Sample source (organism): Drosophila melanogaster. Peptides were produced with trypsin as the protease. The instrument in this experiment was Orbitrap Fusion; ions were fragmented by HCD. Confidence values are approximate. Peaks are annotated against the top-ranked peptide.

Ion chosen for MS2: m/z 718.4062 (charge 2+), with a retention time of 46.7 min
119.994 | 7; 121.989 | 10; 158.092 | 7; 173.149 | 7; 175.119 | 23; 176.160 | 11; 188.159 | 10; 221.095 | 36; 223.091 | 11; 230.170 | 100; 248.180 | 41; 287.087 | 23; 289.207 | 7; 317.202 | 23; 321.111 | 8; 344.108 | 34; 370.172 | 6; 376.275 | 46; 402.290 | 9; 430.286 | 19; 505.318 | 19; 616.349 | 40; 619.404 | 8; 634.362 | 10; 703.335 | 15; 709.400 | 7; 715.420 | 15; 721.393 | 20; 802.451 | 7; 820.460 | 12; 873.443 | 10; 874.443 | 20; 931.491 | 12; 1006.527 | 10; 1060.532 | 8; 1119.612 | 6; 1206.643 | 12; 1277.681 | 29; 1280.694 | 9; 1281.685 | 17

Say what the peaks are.
whole tag = 230.17, a1 = 289.21, b1 = 317.20, y1 = 376.28, a2 = 402.29, b2 = 430.29, y2 = 505.32, b3 = 616.35, y3 = 634.36, precursor-18^2+ = 709.40, b4 = 715.42, y4 = 721.39, b5 = 802.45, y5 = 820.46, b6 = 931.49, y6 = 1006.53, b7 = 1060.53, y7 = 1119.61

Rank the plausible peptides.
[TMT6plex]-SLE[Carbamidomethyl]VSEEK[TMT6plex]
Certainty: 0.90
Close rivals: -

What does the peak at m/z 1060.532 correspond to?
The peak at m/z 1060.532 comes from b7, that is, the first 7 residues (SLEVSEE), charge 1+.

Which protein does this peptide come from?
Tropomyosin-2 (Tm2, P09491), residues 206 to 213 (shared; other genes: 4).